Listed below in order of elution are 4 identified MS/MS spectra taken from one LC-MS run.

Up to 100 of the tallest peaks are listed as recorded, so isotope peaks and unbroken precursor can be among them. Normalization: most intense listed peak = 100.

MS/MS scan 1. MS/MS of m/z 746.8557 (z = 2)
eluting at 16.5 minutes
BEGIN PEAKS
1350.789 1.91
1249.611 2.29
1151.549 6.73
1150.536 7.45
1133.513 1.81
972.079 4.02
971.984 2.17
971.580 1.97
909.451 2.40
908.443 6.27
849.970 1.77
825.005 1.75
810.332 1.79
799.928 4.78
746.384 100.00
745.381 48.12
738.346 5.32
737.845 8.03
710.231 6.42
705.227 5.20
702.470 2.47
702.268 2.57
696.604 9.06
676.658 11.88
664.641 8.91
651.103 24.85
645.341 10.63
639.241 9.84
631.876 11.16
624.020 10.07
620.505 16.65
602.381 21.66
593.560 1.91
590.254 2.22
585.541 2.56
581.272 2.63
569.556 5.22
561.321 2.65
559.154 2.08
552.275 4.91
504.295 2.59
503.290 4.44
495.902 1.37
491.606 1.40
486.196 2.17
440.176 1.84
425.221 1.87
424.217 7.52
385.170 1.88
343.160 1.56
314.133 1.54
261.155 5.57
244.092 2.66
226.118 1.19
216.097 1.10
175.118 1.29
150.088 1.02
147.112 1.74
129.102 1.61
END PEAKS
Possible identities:
1. QDVNQDQIQYNK (confidence 99%)
Backbone bonds with an ion: 7 of 11
Assignments:
  129.102 y1-H2O
  147.112 y1
  216.097 a2
  244.092 b2
  261.155 y2
  343.160 b3
  424.217 y3
  425.221 y3 iso1
  440.176 b4-NH3
  486.196 internal-NQDQ
  552.275 y4
  737.845 parent-H2O++
  738.346 parent-H2O++ iso1
  810.332 b7-H2O
  908.443 y7
  909.451 y7 iso1
  1133.513 y9-NH3
  1150.536 y9
  1151.549 y9 iso1
  1249.611 y10

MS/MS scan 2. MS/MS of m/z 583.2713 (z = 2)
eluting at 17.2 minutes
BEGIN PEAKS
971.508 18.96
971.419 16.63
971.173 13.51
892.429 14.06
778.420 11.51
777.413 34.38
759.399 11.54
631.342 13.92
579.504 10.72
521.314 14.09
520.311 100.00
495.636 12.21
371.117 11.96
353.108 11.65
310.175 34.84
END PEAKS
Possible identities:
1. EGSDEQPLYK (confidence 90%)
Backbone bonds with an ion: 4 of 9
Assignments:
  310.175 y2
  371.117 b4-H2O
  520.311 y4
  521.314 y4 iso1
  631.342 y5-NH3
  759.399 y6-H2O
  777.413 y6
  778.420 y6 iso1
  892.429 y7

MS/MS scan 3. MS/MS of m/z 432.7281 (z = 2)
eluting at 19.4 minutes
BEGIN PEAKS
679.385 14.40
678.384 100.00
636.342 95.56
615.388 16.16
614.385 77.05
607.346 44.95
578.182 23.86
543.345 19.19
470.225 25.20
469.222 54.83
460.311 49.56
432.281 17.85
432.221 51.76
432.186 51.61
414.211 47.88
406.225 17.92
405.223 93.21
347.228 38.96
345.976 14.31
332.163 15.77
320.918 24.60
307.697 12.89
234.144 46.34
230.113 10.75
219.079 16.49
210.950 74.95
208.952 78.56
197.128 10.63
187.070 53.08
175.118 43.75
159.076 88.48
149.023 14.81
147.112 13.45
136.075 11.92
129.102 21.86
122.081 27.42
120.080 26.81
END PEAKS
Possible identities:
1. DAAM[Oxidation]ILSK (confidence 99%)
Backbone bonds with an ion: 6 of 7
Assignments:
  129.102 y1-H2O
  147.112 y1
  159.076 a2
  187.070 b2
  230.113 a3
  234.144 y2
  332.163 internal-AM[Oxidation]I
  347.228 y3
  460.311 y4
  543.345 y5-CH4SO
  607.346 y5
  614.385 y6-CH4SO
  615.388 y6-CH4SO iso1
  678.384 y6
  679.385 y6 iso1

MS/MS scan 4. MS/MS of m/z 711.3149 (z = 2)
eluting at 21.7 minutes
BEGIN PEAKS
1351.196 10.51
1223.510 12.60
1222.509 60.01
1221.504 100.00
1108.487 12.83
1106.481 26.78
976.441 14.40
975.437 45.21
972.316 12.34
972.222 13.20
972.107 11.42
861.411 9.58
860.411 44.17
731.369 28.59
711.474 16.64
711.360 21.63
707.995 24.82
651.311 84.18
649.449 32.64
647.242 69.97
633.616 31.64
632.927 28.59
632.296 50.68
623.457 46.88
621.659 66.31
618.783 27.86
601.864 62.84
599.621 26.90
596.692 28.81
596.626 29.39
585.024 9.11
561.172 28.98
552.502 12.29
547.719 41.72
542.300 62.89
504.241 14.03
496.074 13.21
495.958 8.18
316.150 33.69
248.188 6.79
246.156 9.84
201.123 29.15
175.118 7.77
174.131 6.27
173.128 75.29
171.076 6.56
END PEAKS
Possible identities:
1. SIDMDEVQEEAR (confidence 99%)
Backbone bonds with an ion: 9 of 11
Assignments:
  173.128 a2
  174.131 a2 iso1
  175.118 y1
  201.123 b2
  246.156 y2
  316.150 b3
  504.241 y4
  632.296 y5
  731.369 y6
  860.411 y7
  861.411 y7 iso1
  975.437 y8
  976.441 y8 iso1
  1106.481 y9
  1221.504 y10
  1222.509 y10 iso1
  1223.510 y10 iso2

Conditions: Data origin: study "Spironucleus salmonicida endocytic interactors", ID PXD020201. Source organism: Spironucleus salmonicida. The study looks at the endocytic system of Giardia lamblia and related metamonads, including clathrin heavy chain (CHC) and light chain across lineages. For Spironucleus salmonicida, HA-tagged CHC interactors were identified by native (non-cross-linked) co-immunoprecipitation, with co-IPs from non-transgenic wild-type parasites as controls. Digestion protease: trypsin. Measured on Orbitrap Fusion Lumos.